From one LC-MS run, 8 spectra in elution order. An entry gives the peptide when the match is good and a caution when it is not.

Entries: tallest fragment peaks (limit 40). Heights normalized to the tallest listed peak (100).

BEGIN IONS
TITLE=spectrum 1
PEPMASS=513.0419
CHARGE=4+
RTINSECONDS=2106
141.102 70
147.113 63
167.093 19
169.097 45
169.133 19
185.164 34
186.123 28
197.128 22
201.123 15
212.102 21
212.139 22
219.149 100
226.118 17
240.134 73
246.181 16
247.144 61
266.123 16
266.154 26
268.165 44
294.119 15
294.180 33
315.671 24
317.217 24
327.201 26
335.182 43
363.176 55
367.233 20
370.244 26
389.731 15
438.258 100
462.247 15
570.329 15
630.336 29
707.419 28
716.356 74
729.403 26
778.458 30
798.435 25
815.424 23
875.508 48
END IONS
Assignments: 147.11 -> y1, 246.18 -> y2, 317.22 -> y3, 707.42 -> y7, 778.46 -> y8, 389.73 -> y8++, 875.51 -> y9, 438.26 -> y9++, 370.24 -> b3, 716.36 -> b7, 815.42 -> b8, 240.13 -> b2-NH3, 226.12 -> int. PAG, 266.12 -> int. AGH, 268.17 -> int. PVA, 363.18 -> int. PAGH, 367.23 -> int. PVAV
Possible sequences: {"(cam)-AKLSSGDVFVIPAGHPVAVK": "30%", "AK(cam)LSSGDVFVIPAGHPVAVK": "5%", "anything else": "65%"}
Measured neutral mass: 2048.138 Da

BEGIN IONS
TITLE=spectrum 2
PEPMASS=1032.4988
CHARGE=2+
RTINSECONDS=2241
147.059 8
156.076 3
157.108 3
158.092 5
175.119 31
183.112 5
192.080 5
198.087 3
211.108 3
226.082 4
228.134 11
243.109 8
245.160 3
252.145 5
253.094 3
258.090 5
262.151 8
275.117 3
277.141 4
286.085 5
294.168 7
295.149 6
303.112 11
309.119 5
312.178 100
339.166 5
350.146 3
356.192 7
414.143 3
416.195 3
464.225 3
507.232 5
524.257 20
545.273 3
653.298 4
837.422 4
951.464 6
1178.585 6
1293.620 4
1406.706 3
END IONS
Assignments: 175.12 -> y1, 312.18 -> y2, 524.26 -> y4, 653.30 -> y5, 837.42 -> y7, 951.46 -> y8, 1178.59 -> y10, 1293.62 -> y11, 1406.71 -> y12, 228.13 -> b2, 356.19 -> b3, 157.11 -> y1-H2O, 158.09 -> y1-NH3, 294.17 -> y2-H2O, 295.15 -> y2-NH3, 507.23 -> y4-NH3, 211.11 -> b2-NH3, 339.17 -> b3-NH3, 243.11 -> int. NQ, 253.09 -> int. DH, 275.12 -> int. QC(pam)-CO, 303.11 -> int. QC(pam), 350.15 -> int. PDH, 416.20 -> int. C(pam)QL
Possible sequences: {"LNQC(pam)QLDNINALEPDHR": "75%", "anything else": "25%"}
Measured neutral mass: 2062.983 Da

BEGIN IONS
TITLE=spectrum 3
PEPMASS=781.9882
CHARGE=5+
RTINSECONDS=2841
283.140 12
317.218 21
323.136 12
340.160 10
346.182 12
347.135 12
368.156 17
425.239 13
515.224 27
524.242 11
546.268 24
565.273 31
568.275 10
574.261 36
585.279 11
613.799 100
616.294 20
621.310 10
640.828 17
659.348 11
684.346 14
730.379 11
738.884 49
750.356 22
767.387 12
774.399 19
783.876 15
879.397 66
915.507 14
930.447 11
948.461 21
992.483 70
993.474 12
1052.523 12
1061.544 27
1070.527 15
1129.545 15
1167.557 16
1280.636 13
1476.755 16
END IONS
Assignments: no assignments
Possible sequences: unassigned
Measured neutral mass: 3904.905 Da

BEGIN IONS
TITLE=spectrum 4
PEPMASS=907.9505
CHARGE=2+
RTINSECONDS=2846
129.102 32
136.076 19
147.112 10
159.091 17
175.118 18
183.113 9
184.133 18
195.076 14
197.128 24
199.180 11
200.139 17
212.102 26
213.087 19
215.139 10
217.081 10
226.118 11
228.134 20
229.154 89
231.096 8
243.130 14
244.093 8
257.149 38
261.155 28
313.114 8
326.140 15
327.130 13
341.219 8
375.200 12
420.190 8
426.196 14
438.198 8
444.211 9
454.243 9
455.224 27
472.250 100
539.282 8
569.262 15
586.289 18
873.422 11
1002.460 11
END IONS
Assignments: 147.11 -> y1, 261.16 -> y2, 375.20 -> y3, 472.25 -> y4, 586.29 -> y5, 873.42 -> y7, 1002.46 -> y8, 257.15 -> b2, 129.10 -> y1-H2O, 454.24 -> y4-H2O, 455.22 -> y4-NH3, 569.26 -> b6-H2O, 229.15 -> a2, 212.10 -> int. NP, 213.09 -> int. E(me)S-H2O, 217.08 -> int. SE, 228.13 -> int. GGL, 231.10 -> int. E(me)S, 244.09 -> int. EGG, 341.22 -> int. GGLI, 159.09 -> imm(W)
Possible sequences: {"IE(me)SEGGLIETWNPNNK": "75%", "IESE(me)GGLIETWNPNNK": "10%", "anything else": "15%"}
Measured neutral mass: 1813.886 Da

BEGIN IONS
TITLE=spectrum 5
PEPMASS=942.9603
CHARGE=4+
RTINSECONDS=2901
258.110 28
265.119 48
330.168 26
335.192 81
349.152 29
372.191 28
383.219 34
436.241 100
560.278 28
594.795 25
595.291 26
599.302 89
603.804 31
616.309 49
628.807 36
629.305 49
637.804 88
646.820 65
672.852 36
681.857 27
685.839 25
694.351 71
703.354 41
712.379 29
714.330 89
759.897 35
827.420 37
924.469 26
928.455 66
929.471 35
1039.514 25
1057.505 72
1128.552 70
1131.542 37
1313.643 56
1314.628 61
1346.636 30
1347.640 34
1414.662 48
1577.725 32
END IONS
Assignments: 335.19 -> y3, 436.24 -> y4, 599.30 -> y5, 714.33 -> y6, 827.42 -> y7, 928.46 -> y8, 1057.51 -> y9, 1128.55 -> y10, 628.81 -> y11++, 1313.64 -> y12, 1414.66 -> y13, 1577.73 -> y14, 646.82 -> b11++, 703.35 -> b12++, 759.90 -> b13++, 349.15 -> y6-NH3++, 1039.51 -> y9-H2O, 594.80 -> b10-NH3++, 694.35 -> b12-H2O++, 265.12 -> int. YT, 330.17 -> int. TLD, 372.19 -> int. SVNA, 595.29 -> b10-NH3++ iso1, 629.31 -> y11++ iso1
Possible sequences: {"HALKHMK(hib)EGSSIINSTSVNAYTGQAETLDYTSTK": "20%", "HALK(hib)HMKEGSSIINSTSVNAYTGQAETLDYTSTK": "15%", "anything else": "65%"}
Measured neutral mass: 3767.812 Da

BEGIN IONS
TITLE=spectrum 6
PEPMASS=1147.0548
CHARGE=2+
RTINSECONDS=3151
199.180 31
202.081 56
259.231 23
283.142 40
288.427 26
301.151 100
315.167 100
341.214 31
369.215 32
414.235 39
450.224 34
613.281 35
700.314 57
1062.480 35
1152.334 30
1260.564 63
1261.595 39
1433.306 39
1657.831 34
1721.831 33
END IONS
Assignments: 450.22 -> y4, 613.28 -> y5, 700.31 -> y6, 1062.48 -> y10, 1260.56 -> y12, 301.15 -> b3, 414.24 -> b4, 283.14 -> b3-H2O, 202.08 -> int. SN, 315.17 -> int. SNL
Possible sequences: {"VSNLLYVDQPTGTGFSYSTDK with an M+1 precursor": "90%"}
Chemical formula: C102H154N24O36; Theoretical neutral mass: 2291.0958 Da; Matched intensity: 64%; Measured neutral mass: 2292.095 Da (M+1 peak)

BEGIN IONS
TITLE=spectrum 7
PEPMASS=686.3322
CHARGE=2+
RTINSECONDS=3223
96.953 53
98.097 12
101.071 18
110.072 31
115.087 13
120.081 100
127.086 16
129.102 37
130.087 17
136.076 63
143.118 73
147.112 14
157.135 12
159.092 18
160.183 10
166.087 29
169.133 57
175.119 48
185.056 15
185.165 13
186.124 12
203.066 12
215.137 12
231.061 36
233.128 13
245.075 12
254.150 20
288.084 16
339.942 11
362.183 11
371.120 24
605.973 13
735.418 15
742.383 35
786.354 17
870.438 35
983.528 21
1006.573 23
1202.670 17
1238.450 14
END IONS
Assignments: 175.12 -> y1, 742.38 -> y6, 870.44 -> y7, 983.53 -> y8, 231.06 -> b2, 288.08 -> b3, 362.18 -> y3-NH3, 371.12 -> b4-H2O, 203.07 -> a2, 101.07 -> imm(Q), 120.08 -> imm(F), 136.08 -> imm(Y)
Possible sequences: {"DDGTLQSYIGFR": "99%"}
Chemical formula: C60H90N16O21; Theoretical neutral mass: 1370.6466 Da; Matched intensity: 41%; Measured neutral mass: 1370.650 Da

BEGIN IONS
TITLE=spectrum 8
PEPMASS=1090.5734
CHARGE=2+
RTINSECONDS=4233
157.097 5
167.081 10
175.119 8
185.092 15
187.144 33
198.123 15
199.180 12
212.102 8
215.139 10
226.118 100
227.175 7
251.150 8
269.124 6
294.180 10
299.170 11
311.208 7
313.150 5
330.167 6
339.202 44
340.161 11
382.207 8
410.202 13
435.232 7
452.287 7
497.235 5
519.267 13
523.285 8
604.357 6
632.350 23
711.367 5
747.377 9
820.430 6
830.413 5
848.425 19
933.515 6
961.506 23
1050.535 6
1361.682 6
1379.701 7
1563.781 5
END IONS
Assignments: 215.14 -> b2, 330.17 -> b3, 711.37 -> b7, 848.43 -> b8, 961.51 -> b9, 1379.70 -> b13, 1563.78 -> b15, 830.41 -> b8-H2O, 1361.68 -> b13-H2O, 187.14 -> a2, 820.43 -> a8, 933.52 -> a9, 269.12 -> int. PNG, 313.15 -> int. SPQ, 339.20 -> int. PQL, 382.21 -> int. PNGL, 410.20 -> int. PSPQ, 435.23 -> int. HLPS, 452.29 -> int. PQLI, 519.27 -> int. PNGLH, 523.29 -> int. PSPQL, 632.35 -> int. PNGLHL
Possible sequences: {"TIDPNGLHLPSFSPSPQLIF": "90%"}
Chemical formula: C102H154N24O29; Theoretical neutral mass: 2179.1314 Da; Matched intensity: 51%; Measured neutral mass: 2179.132 Da

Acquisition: Peptides were generated by digestion with trypsin. Fragmentation technique: HCD.